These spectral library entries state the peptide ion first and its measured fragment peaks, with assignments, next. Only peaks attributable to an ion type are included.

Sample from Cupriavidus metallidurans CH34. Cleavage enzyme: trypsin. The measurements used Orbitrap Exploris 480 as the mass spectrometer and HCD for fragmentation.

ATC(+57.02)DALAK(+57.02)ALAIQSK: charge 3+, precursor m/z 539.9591
155.081, int 0.15 [b2-18]
173.092, int 0.77 [b2]
216.135, int 0.12 [y2-18]
234.145, int 0.85 [y2]
300.156, int 0.27 [internal DAL]
315.113, int 0.13 [b3-18]
344.193, int 0.27 [y3-18]
345.178, int 0.36 [y3-17]
347.102, int 1.00 [internal C(+57.02)DA]
362.203, int 0.46 [y3]
377.112, int 0.12 [internal TC(+57.02)D]
448.150, int 0.13 [b4]
458.287, int 0.29 [y8^2]
460.186, int 0.14 [internal C(+57.02)DAL]
475.289, int 0.26 [y4]
493.801, int 0.36 [y9^2]
546.324, int 0.71 [y5]
550.349, int 0.18 [y10^2]
585.865, int 0.37 [y11^2]
643.377, int 0.43 [y12^2]
659.408, int 0.58 [y6]
723.396, int 0.32 [y13^2]
723.892, int 0.33 [y13^2 isotope]
730.444, int 0.92 [y7]
915.570, int 0.51 [y8]
986.601, int 0.54 [y9]
1099.687, int 0.17 [y10]
Match confidence: 90%

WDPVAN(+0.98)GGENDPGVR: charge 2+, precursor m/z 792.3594
159.092, int 0.05 [imm(W)]
175.118, int 0.17 [y1]
268.165, int 0.12 [internal PVA]
302.114, int 0.08 [b2]
383.194, int 0.10 [internal DPVA]
411.234, int 0.05 [y4-17]
428.261, int 1.00 [y4]
543.741, int 0.05 [y11^2]
641.805, int 0.06 [y13^2]
843.395, int 0.04 [y8]
900.417, int 0.24 [y9]
1015.437, int 0.32 [y10]
1068.463, int 0.05 [y11-18]
1086.477, int 0.47 [y11]
1282.598, int 0.07 [y13]
Match confidence: 99%